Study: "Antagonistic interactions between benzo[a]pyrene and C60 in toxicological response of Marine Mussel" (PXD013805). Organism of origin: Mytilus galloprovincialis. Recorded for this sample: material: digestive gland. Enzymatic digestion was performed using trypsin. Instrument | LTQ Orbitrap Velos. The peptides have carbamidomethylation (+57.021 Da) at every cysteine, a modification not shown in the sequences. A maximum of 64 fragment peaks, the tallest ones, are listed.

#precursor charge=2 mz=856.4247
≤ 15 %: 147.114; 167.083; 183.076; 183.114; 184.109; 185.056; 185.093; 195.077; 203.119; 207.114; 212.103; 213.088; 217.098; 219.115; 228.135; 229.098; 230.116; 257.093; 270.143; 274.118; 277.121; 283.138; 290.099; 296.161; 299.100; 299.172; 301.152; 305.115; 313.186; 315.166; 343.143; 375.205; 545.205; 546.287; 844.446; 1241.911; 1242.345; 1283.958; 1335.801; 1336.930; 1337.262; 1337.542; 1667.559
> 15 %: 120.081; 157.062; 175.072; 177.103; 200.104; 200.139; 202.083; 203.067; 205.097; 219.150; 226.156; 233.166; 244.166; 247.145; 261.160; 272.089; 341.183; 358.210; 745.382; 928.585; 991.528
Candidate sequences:
1. GFSDSNLFVAQTSNPK, probability 99%
PTMs: none
Chemical formula: C75H114N20O26
Calculated monoisotopic mass: 1710.8213 Da
Explained intensity: 43%
Protein: Uncharacterized protein (MGAL_10B058110, A0A8B6BEF5)
Location: 388-403
Protein's organism: Mytilus galloprovincialis
Precursor neutral mass: 1710.835 Da
Residues whose order the peaks leave open: G1-F2, S3-L7, A10-Q11, T12-S13
Fragment annotation: 120.081 is imm(F), 147.114 is y1, 177.103 is a2, 205.097 is b2, 226.156 is y2-H2O, 244.166 is y2, 272.089 is int. SDS-H2O, 274.118 is b3-H2O, 283.138 is int. AQT-H2O, 290.099 is int. SDS, 299.172 is int. VAQ, 301.152 is int. AQT, 315.166 is int. SNL, 341.183 is y3-NH3, 358.210 is y3, 375.205 is int. NLF, 546.287 is y5, 745.382 is y7, 844.446 is y8, 991.528 is y9